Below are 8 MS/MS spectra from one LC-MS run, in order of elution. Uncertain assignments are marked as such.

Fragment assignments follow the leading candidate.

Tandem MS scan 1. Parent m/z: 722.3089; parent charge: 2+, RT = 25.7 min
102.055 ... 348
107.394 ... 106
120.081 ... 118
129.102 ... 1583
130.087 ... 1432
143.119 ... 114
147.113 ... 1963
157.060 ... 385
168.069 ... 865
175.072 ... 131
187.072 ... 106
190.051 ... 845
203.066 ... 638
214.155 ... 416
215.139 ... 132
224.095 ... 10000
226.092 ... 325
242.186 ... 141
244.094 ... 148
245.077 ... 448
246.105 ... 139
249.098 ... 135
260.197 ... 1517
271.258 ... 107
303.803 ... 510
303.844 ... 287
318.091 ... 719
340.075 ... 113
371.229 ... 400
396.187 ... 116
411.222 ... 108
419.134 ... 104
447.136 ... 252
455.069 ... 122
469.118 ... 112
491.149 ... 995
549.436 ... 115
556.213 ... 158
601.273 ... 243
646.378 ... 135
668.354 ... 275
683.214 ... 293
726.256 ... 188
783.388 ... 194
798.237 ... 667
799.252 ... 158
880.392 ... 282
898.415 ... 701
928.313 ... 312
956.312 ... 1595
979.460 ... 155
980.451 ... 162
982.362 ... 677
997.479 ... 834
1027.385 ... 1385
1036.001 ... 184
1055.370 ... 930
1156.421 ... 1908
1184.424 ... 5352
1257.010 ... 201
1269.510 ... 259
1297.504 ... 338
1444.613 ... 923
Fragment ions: y1 +K (147.11), y2 +L (260.20), y6 (646.38), y8 +D[+21.9819]D (898.42), y9 +V (997.48), b2 +SD (203.07), b3 +D (318.09), b4 +E (447.14), b6 +VD[+21.9819] (683.21), b7 +D (798.24), b9 +SA (956.31), b10 +V (1055.37), b11 +E (1184.42), b12 +L (1297.50), y1-H2O (129.10), y1-NH3 (130.09), y2-H2O (242.19), y3-H2O (371.23), y8-H2O (880.39), y9-H2O (979.46), y9-NH3 (980.45), a2 (175.07), a9 (928.31), a10 (1027.39), a11 (1156.42), a12 (1269.51), int DE (245.08), int D[+21.9819]DS (340.08), immonium E (102.06)
Call: SDDEVDDSAVELK with a sodium ion in place of a proton (+21.982 Da) (unlocalised) - fairly confident

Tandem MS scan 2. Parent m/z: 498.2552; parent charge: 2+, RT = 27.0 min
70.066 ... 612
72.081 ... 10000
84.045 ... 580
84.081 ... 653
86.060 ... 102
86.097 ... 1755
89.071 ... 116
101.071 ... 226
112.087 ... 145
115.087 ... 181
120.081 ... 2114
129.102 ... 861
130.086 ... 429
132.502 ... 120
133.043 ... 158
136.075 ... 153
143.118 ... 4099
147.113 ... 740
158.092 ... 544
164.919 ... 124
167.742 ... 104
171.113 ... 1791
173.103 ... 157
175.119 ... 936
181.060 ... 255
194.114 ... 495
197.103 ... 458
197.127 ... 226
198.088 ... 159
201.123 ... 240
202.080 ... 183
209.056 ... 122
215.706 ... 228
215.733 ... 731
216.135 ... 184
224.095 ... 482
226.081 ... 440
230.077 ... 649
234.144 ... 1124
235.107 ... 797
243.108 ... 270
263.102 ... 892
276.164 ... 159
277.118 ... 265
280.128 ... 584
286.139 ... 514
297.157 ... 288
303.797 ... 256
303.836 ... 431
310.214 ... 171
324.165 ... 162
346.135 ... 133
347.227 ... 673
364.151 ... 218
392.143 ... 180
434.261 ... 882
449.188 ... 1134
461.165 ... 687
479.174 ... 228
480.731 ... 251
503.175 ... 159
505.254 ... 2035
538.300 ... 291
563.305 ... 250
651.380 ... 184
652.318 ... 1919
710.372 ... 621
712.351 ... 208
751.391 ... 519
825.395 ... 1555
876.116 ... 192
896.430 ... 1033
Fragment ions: y1 +K (147.11), y2 +S (234.14), y3 +L (347.23), y4 +S (434.26), y5 +E (563.31), y6 +F (710.37), y7 +D (825.40), y8 +A (896.43), b2 +VA (171.11), b3 +D (286.14), y1-H2O (129.10), y1-NH3 (130.09), y2-H2O (216.14), a2 (143.12), int SL (201.12), int DF-CO (235.11), int DF (263.10), int FE (277.12), int FES (364.15), int DFE (392.14), int DFES (479.17), immonium V (72.08), immonium E-H2O (84.05), immonium K-NH3 (84.08), immonium L/I (86.10), immonium F (120.08)
Call: VADFESLSK - confident
PTMs: none
Formula: C44H70N10O16
Error: -1.3 ppm
Bond coverage: 8 of 8
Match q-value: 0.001
Cleavage: one end was not made by the enzyme

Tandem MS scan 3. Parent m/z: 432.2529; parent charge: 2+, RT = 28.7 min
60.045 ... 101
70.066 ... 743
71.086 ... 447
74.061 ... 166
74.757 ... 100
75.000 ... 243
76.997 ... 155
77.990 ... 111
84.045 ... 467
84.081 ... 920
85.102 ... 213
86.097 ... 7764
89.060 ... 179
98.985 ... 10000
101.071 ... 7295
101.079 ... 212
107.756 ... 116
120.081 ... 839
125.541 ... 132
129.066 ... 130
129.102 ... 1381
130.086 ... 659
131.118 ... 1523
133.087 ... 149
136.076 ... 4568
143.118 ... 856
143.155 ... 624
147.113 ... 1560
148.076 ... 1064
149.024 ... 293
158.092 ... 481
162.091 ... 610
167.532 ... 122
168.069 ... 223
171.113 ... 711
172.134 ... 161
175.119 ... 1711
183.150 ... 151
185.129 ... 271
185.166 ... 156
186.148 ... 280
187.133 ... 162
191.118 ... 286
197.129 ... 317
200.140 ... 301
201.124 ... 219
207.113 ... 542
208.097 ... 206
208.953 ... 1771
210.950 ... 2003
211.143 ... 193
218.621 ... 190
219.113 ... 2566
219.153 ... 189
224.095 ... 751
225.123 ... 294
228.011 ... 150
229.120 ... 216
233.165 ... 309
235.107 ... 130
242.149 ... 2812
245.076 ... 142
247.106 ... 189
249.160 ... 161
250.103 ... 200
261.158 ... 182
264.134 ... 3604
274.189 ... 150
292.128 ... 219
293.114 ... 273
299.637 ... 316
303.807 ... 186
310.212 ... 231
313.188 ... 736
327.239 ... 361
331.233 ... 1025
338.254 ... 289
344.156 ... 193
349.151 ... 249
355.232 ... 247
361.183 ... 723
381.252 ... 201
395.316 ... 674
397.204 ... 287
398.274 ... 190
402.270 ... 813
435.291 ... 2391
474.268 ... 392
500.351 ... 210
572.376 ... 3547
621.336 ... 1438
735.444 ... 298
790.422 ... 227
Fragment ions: y1 +K (147.11), y3 +LA (331.23), y4 +A (402.27), y6 +GL (572.38), y7 +Y (735.44), b1 +[+57.0215]-A (129.07), b2 +Y (292.13), b3 +G (349.15), y1-H2O (129.10), y1-NH3 (130.09), y2-H2O (200.14), y2-NH3 (201.12), a1 (101.07), a2 (264.13), int GLA (242.15), int GLAL (355.23), immonium K-NH3 (84.08), immonium L/I (86.10), immonium Y (136.08)
Call: [+57.0215]-AYGLALAK - tentative

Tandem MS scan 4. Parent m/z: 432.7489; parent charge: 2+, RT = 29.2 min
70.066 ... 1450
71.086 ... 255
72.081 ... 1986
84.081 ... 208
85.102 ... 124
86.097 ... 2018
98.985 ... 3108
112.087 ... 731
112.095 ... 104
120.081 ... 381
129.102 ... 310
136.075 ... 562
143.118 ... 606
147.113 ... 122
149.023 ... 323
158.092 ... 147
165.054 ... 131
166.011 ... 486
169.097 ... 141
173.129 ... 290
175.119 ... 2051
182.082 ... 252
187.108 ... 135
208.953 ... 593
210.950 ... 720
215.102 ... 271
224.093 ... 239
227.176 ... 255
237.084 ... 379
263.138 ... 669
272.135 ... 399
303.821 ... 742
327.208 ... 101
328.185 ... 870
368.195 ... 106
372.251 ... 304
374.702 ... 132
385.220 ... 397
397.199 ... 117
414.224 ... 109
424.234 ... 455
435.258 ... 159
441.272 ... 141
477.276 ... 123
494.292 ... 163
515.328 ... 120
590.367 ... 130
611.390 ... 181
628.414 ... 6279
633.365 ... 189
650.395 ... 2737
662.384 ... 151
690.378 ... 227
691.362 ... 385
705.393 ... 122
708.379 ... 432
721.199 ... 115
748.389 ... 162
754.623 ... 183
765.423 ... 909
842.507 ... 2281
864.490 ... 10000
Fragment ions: y1 +R (175.12), y4 +ILN (515.33), y5 +I (628.41), y6 +D[+21.9819] (765.42), b2 +VD[+21.9819] (237.08), b6 (690.38), y1-NH3 (158.09), y2-NH3 (272.14), y3-NH3 (385.22), y5-NH3 (611.39), y6-NH3 (748.39), y6-NH3++ (374.70), a6 (662.38), parent-NH3++ (424.23), parent (864.49), immonium V (72.08), immonium L/I (86.10), immonium R-NH3 (112.09)
Call: VDIILNR with a sodium ion in place of a proton (+21.982 Da) (unlocalised) - fairly confident

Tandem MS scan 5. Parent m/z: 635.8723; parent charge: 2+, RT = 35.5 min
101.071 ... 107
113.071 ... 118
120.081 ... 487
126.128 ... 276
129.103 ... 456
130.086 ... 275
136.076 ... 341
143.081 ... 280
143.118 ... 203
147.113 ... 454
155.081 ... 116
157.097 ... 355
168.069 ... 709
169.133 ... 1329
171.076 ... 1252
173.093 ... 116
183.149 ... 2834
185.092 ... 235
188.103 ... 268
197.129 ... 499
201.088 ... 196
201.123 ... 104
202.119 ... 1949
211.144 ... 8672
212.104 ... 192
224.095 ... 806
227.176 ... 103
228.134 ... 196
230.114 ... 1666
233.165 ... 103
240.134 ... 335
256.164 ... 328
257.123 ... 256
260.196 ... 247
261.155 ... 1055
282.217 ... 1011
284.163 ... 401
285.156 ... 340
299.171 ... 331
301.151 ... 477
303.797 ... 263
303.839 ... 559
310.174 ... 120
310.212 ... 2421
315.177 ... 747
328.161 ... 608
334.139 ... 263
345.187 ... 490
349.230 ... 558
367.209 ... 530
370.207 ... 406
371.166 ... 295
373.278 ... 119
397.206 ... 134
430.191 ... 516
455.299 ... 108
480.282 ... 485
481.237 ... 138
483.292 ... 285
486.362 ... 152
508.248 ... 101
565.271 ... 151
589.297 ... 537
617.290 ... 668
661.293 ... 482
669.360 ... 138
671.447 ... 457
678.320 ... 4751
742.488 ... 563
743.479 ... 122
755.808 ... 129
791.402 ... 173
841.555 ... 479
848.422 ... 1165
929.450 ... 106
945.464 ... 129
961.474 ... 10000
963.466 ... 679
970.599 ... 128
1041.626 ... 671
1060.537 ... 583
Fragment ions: y1 +K (147.11), y2 +I (260.20), y3 +I (373.28), y4 +L (486.36), y6 +GQ (671.45), y7 +A (742.49), y8 +V (841.56), y9 +E (970.60), y10 +A (1041.63), b2 +[+57.0215]-TA (230.11), b3 +A (301.15), b4 +E (430.19), y1-H2O (129.10), y1-NH3 (130.09), b2-H2O (212.10), a2 (202.12), immonium Q (101.07)
Call: [+57.0215]-TAAEVAGQLIIK - tentative

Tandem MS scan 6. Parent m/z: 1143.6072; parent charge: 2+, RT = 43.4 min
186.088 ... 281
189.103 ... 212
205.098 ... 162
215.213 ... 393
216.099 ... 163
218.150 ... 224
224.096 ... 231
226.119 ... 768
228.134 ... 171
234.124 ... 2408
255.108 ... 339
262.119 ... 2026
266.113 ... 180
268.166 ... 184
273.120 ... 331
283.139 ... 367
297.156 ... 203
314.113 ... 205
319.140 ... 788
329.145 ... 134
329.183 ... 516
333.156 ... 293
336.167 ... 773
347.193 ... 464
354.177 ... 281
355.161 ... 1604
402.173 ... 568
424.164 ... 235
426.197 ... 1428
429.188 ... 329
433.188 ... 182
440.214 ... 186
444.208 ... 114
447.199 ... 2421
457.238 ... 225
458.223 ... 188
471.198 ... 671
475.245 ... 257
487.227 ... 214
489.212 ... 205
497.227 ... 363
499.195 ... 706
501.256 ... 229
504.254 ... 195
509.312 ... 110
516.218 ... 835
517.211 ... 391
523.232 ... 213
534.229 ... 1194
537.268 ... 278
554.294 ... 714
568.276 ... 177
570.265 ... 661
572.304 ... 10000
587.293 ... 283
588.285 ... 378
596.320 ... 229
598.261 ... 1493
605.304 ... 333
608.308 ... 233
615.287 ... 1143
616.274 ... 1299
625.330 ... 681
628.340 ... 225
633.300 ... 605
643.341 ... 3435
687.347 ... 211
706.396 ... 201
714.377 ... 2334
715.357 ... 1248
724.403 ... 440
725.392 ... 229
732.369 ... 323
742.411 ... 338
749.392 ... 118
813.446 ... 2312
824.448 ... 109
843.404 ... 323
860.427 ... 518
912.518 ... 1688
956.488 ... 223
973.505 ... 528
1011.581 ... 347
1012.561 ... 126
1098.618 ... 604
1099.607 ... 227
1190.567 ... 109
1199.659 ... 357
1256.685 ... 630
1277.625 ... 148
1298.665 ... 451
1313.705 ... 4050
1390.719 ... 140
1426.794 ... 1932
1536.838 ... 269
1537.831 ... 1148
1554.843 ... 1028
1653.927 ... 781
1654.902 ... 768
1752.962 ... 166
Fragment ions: y2 +AK (218.15), y3 +E (347.19), y4 +Q (475.25), y5 +P (572.30), y6 +A (643.34), y7 +A (714.38), y8 +V (813.45), y9 +V (912.52), y10 +V (1011.58), y11 +S (1098.62), y12 +T (1199.66), y13 +G (1256.69), y14 +G (1313.71), y15 +L (1426.79), y16 +Q (1554.84), y17 +V (1653.93), b2 +[+57.0215]-GF (262.12), b3 +G (319.14), b4 +Q (447.20), b5 +S (534.23), b6 +V (633.30), b7 +V (732.37), b8 +Q (860.43), b9 +L (973.51), y3-H2O (329.18), y4-H2O (457.24), y4-NH3 (458.22), y5-H2O (554.29), y6-H2O (625.33), y16-H2O (1536.84), y16-NH3 (1537.83), b4-H2O (429.19), b5-H2O (516.22), b6-H2O (615.29), b6-NH3 (616.27), b8-NH3 (843.40), b9-NH3 (956.49), a2 (234.12), a6 (605.30), int GQ (186.09), int FG (205.10), int QS (216.10), int PQ (226.12), int VQ (228.13), int GQS-H2O (255.11), int GQS (273.12), int APQ (297.16), int QEA (329.15), int FGQ (333.16), int PQE (355.16), int APQE (426.20)
Call: [+57.0215]-GFGQSVVQLGGTSVVVAAPQEAK - tentative

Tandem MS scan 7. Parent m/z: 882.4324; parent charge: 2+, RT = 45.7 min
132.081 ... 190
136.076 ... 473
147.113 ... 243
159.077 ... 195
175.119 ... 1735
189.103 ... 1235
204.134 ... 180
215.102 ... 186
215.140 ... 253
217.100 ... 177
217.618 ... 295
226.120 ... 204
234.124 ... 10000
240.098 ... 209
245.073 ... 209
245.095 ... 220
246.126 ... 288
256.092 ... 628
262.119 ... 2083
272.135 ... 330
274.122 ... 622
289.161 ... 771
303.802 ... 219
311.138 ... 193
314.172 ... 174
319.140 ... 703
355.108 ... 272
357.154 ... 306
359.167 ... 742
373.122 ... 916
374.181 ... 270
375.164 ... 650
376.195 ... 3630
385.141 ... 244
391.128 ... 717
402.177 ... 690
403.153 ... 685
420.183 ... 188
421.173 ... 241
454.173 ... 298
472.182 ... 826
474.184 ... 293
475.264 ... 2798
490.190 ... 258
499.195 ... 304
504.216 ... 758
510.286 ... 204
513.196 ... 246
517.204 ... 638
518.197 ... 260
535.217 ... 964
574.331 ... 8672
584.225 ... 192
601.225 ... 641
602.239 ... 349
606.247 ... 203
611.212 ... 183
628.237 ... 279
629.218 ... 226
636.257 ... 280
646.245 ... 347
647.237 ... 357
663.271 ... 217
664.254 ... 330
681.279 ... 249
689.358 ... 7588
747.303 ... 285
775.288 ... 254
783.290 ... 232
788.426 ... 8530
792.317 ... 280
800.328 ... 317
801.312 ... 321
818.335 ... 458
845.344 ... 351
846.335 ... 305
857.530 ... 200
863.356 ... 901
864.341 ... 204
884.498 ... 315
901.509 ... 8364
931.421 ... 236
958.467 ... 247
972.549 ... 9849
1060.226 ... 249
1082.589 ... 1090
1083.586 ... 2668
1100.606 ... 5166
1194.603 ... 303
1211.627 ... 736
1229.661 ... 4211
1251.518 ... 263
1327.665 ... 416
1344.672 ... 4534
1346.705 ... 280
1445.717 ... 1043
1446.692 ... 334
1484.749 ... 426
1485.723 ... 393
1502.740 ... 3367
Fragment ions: y1 +R (175.12), y2 +N (289.16), y3 +S (376.20), y4 +V (475.26), y5 +V (574.33), y6 +D (689.36), y7 +V (788.43), y8 +I (901.51), y9 +A (972.55), y10 +Q (1100.61), y11 +E (1229.66), y12 +D (1344.67), y13 +T (1445.72), y14 +G (1502.74), b2 +[+57.0215]-GF (262.12), b3 +G (319.14), b4 +T (420.18), b5 +D (535.22), b6 +E (664.25), b7 +Q (792.32), b8 +A (863.36), y2-NH3 (272.14), y3-NH3 (359.17), y10-H2O (1082.59), y10-NH3 (1083.59), y11-H2O (1211.63), y12-NH3 (1327.67), y14-H2O (1484.75), y14-NH3 (1485.72), b4-H2O (402.18), b5-H2O (517.20), b6-H2O (646.25), b7-NH3 (775.29), b8-H2O (845.34), b8-NH3 (846.34), a2 (234.12), int GT (159.08), int VD (215.10), int VDV (314.17), int FGTD (421.17), int TDEQ (474.18)
Call: [+57.0215]-GFGTDEQAIVDVVSNR - doubtful

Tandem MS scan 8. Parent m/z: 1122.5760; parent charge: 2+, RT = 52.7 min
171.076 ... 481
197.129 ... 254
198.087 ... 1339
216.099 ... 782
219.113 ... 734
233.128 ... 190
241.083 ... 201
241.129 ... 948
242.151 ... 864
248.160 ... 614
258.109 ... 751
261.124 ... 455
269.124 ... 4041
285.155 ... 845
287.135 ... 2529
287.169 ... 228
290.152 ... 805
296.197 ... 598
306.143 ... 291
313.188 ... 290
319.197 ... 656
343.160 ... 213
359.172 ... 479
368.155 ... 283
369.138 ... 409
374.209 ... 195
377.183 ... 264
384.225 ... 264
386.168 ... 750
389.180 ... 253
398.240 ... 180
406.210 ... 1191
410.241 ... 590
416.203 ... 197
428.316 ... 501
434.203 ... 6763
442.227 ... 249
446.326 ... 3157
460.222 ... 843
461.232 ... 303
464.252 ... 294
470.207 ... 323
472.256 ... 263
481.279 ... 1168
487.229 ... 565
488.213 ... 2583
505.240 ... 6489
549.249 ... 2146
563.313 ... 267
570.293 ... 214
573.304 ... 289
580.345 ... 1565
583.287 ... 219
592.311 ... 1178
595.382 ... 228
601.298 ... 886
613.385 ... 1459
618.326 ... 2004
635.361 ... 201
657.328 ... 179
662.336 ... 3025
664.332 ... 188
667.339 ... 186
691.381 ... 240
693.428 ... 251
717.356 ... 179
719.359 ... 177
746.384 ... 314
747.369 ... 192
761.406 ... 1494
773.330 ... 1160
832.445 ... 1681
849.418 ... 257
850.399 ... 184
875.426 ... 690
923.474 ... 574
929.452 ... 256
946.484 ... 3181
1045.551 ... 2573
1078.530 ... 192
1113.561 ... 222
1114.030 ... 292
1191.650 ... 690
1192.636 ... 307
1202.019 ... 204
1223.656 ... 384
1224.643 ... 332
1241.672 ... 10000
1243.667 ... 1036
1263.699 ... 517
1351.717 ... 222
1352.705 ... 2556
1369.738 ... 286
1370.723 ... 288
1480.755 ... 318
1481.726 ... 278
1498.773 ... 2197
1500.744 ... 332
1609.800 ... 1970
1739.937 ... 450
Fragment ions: y2 +TK (248.16), y3 +A (319.20), y5 +DD (549.25), y6 +I (662.34), y7 +V (761.41), y8 +A (832.45), y9 +N (946.48), y10 +V (1045.55), y12 +PV (1241.67), y13 +Q (1369.74), y14 +E (1498.77), b2 +[+57.0215]-AS (216.10), b3 +A (287.14), b4 +F (434.20), b5 +A (505.24), b6 +L (618.33), b7 +Q (746.38), b8 +E (875.43), y9-NH3 (929.45), y12-H2O (1223.66), y12-NH3 (1224.64), y13-H2O (1351.72), y13-NH3 (1352.71), y14-H2O (1480.76), y15-NH3 (1609.80), b2-H2O (198.09), b3-H2O (269.12), b5-H2O (487.23), a4 (406.21), int PV (197.13), int AF (219.11), int LQ (242.15), int QE (258.11), int VNA (285.16), int AFA (290.15), int PVV (296.20), int SAF (306.14), int ALQ (313.19), int QEQ-H2O (368.16), int SAFA (377.18), int VVNA (384.23), int QEQ (386.17), int NAVI (398.24), int PVVN (410.24), int ALQE (442.23), int PVVNA (481.28), int PVVNAV (580.35)
Call: [+57.0215]-ASAFALQEQPVVNAVIDDATK - leaning

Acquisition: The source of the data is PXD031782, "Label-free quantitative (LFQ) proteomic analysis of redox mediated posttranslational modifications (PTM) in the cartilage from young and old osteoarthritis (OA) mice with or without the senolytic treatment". This sample is of Mus musculus origin. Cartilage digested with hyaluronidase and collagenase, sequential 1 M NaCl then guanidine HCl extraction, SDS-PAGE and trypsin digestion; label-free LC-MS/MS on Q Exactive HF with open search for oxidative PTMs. Sample details: strain: C57BL/6; material: knee joint cartilage; health: osteoarthritis (anterior cruciate ligament transection). Protease: trypsin. Instrument for these spectra: Q Exactive HF.